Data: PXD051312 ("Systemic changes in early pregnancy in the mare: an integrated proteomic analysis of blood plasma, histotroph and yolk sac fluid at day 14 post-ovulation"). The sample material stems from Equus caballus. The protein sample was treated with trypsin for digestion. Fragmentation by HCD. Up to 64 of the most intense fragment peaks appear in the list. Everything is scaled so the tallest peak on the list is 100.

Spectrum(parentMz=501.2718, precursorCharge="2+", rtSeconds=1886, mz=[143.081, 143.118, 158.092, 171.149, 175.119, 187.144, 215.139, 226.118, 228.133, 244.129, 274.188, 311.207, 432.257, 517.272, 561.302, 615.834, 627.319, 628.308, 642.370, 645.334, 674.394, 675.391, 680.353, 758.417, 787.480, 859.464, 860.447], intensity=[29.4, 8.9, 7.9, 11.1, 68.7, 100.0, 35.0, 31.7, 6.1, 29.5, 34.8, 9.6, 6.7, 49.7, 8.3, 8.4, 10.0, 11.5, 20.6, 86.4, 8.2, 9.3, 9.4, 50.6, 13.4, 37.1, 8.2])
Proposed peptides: {"AATLQNEVR": "99%"}
Chemical formula: C41H72N14O15
Calculated monoisotopic mass: 1000.5302 Da
Matched intensity: 82%
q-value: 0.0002
Protein's organism: Equus caballus
Order taken from the database: N6-E7
Assignments: 175.119 y1 +R; 274.188 y2 +V; 517.272 y4 +NE; 645.334 y5 +Q; 758.417 y6 +L; 859.464 y7 +T; 143.081 b2 +AA; 244.129 b3 +T; 158.092 y1-NH3; 627.319 y5-H2O; 628.308 y5-NH3; 226.118 b3-H2O; 187.144 int TL-CO; 215.139 int TL